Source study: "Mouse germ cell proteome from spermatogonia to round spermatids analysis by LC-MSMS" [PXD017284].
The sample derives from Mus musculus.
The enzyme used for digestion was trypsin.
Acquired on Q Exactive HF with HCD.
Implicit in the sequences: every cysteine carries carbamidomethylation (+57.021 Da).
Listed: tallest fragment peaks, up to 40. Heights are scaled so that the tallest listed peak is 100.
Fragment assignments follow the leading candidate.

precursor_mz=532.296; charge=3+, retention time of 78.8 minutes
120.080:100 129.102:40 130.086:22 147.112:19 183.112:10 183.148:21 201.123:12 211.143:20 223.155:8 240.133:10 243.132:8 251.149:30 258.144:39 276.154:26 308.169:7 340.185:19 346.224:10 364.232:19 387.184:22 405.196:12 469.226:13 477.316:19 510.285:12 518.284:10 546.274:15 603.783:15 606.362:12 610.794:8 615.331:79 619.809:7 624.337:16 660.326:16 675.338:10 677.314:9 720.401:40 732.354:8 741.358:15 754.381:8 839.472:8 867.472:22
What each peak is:
147.112	y1 +K
276.154	y2 +E
405.196	y3 +E
518.284	y4 +L
615.331	y5 +P
308.169	y5^2+
251.149	b2 +HL
364.232	b3 +I
477.316	b4 +I
606.362	b5 +E
720.401	b6 +N
867.472	b7 +F
129.102	y1-18
130.086	y1-17
258.144	y2-18
387.184	y3-18
346.224	b3-18
223.155	a2
839.472	a7
183.148	internal IP-28
211.143	internal IP
243.132	internal IE
340.185	internal PLE
469.226	internal PLEE
120.080	imm F
What it could be: {"HLIIENFIPLEEK": 0.99}
Molecular formula: C75H119N17O21 | Theoretical neutral mass: 1593.8766 Da | Share of listed intensity explained: 78% | Source protein: Kinesin-like protein KIF3B (Kif3b, Q61771) | Protein positions: 584-596 | Organism: Mus musculus | Neutral mass: 1593.866 Da | Order taken from the database: H1-L2